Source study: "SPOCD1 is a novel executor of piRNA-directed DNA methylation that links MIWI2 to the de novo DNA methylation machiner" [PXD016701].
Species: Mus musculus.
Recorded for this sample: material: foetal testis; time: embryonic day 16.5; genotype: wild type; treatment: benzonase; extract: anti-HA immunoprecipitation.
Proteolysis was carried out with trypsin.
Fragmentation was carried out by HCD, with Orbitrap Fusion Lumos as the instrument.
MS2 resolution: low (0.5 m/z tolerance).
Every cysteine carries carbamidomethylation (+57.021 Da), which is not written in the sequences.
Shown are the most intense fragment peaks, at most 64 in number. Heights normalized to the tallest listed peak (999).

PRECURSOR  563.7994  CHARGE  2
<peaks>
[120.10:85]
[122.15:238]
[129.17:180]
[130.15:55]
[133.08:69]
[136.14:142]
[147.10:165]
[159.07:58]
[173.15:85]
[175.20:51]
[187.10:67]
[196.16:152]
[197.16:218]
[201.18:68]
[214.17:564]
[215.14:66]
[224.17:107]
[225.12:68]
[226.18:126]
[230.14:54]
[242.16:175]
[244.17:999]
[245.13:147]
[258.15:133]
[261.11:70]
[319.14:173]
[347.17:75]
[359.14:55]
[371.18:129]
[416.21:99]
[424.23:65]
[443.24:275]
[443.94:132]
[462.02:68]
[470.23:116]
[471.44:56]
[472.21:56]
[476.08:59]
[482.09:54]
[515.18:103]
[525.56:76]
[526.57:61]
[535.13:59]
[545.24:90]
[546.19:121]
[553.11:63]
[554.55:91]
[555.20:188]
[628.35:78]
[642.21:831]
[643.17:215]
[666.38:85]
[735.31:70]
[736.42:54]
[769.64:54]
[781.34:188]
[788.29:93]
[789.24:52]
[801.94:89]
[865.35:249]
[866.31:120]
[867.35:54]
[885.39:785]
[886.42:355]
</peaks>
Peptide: QLPCLVGDPK, 99%
PTMs: only the fixed ones
Formula: C49H83N13O15S
Calculated monoisotopic mass: 1125.5852 Da
Mass error: -0.9 ppm
Backbone bonds with an ion: 8 of 9
Protein: Steroid 17-alpha-hydroxylase/17,20 lyase (Cyp17a1, P27786)
Position in protein: 471-480
Identified fragments:
mz,ion
147.10,y1
244.17,y2
359.14,y3
416.21,y4
515.18,y5
258.15,y5++
628.35,y6
788.29,y7
885.39,y8
443.24,y8++
242.16,b2
129.17,y1-H2O
226.18,y2-H2O
224.17,b2-H2O
482.09,b4-NH3
865.35,b8-H2O
214.17,a2
789.24,y7 M+1
866.31,b8-H2O M+1
886.42,y8 M+1